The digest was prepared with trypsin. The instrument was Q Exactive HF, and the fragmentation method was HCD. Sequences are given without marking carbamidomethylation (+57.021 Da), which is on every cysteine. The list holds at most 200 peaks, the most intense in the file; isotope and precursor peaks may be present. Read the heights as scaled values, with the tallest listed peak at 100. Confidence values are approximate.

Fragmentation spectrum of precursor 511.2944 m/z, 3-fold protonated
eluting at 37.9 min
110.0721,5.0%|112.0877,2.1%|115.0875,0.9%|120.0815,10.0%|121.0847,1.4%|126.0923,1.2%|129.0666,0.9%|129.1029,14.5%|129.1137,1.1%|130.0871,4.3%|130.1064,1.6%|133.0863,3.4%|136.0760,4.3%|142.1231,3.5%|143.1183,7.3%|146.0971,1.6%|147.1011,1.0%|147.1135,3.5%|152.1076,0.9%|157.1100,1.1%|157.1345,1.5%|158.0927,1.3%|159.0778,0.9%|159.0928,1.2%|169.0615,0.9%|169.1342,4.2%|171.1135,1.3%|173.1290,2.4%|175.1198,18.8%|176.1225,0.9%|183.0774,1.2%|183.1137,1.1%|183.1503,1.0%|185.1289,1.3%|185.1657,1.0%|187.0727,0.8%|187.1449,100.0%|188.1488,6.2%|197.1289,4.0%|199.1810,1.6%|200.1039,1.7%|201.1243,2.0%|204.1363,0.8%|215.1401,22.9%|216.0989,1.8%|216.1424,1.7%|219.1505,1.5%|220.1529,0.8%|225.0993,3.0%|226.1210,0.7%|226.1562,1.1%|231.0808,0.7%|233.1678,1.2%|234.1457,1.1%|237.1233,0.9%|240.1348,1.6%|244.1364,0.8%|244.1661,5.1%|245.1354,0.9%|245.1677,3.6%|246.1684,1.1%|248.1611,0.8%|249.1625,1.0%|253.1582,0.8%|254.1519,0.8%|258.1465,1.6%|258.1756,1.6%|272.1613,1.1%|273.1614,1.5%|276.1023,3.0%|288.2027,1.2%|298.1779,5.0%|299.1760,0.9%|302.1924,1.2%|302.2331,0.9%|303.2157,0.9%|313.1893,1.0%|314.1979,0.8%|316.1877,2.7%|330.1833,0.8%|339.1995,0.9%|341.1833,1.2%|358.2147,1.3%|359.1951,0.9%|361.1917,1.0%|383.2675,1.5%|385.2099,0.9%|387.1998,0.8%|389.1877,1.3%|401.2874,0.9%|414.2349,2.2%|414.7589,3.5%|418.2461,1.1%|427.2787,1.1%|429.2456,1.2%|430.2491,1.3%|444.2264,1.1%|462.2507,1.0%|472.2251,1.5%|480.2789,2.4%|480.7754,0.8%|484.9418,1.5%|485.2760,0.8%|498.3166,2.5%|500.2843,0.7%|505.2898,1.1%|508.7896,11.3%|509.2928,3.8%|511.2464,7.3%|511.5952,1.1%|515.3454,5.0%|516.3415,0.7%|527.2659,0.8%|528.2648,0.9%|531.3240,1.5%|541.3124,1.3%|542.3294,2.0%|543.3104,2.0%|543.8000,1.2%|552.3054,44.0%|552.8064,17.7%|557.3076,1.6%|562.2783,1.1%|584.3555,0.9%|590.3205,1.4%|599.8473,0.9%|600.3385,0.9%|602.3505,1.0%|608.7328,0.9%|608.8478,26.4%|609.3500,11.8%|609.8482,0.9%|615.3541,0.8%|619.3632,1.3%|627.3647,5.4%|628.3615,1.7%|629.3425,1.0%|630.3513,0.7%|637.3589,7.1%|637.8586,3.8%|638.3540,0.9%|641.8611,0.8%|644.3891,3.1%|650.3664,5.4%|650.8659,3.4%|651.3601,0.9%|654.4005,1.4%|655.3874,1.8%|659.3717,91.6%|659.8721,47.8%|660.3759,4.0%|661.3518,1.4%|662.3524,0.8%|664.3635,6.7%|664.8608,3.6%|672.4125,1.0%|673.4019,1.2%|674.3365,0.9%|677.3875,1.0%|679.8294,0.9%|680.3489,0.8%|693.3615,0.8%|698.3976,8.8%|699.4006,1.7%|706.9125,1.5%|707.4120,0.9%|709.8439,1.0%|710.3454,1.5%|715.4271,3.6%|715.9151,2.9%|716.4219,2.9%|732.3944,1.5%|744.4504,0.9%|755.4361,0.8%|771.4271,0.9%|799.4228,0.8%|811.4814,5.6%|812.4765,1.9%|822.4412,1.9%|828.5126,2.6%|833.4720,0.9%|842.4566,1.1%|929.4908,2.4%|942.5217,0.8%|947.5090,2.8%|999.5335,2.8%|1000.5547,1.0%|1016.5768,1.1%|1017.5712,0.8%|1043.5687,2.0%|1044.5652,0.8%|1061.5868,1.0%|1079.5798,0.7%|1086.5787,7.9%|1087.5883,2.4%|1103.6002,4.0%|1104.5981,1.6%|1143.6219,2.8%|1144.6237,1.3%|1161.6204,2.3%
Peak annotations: y1 +R 175.1198 | y4 +AIR 515.3454 | y4(2+) 258.1756 | y5 +E 644.3891 | y6 +A 715.4271 | y6(2+) 358.2147 | y7 +L 828.5126 | y7(2+) 414.7589 | y8(2+) +M 480.2789 | y9 +G 1016.5768 | y9(2+) 508.7896 | y10 +S 1103.6002 | y10(2+) 552.3054 | y11(2+) +L 608.8478 | y12(2+) +T 659.3717 | y13(2+) +L 715.9151 | b2 +TL 215.1401 | b3 +T 316.1877 | y1-18 157.1100 | y1-17 158.0927 | y2-17 314.1979 | y3-17 427.2787 | y4-17 498.3166 | y5-17 627.3647 | y6-17 698.3976 | y7-17 811.4814 | y8-17 942.5217 | y10-17 1086.5787 | y11-18(2+) 599.8473 | y11-17(2+) 600.3385 | y12-18(2+) 650.3664 | y13-18(2+) 706.9125 | b2-18 197.1289 | b3-18 298.1779 | a2 187.1449 | p-18(3+) 505.2898 | LA-28 internal 157.1345 | LS-28 internal 173.1290 | LS-18 internal 183.1137 | LA internal 185.1289 | LS internal 201.1243 | LSG-18 internal 240.1348 | ML internal 245.1354 | LSG internal 258.1465 | SGM internal 276.1023 | TLSG internal 359.1951 | LAEA internal 385.2099 | LSGM internal 389.1877 | imm R-17 112.0877 | imm R 129.1137 | y1 M+1 176.1225 | a2 M+1 188.1488 | b2 M+1 216.1424 | y9(2+) M+1 509.2928 | y10(2+) M+1 552.8064 | y11(2+) M+1 609.3500 | y11(2+) M+2 609.8482 | y12-18(2+) M+1 650.8659 | y12(2+) M+1 659.8721 | y12(2+) M+2 660.3759 | y6-17 M+1 699.4006 | y13-18(2+) M+1 707.4120 | y13(2+) M+1 716.4219 | y9 M+1 1017.5712 | y10-17 M+1 1087.5883 | y10 M+1 1104.5981
First choice: TLTLSGMLAEAIRR (prob. 99%)
Modified residues: none | Elemental formula: C65H118N20O20S | Mass error: +4.0 ppm | Backbone bonds with an ion: 11 of 13 | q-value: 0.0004 | Observed mass: 1530.861 Da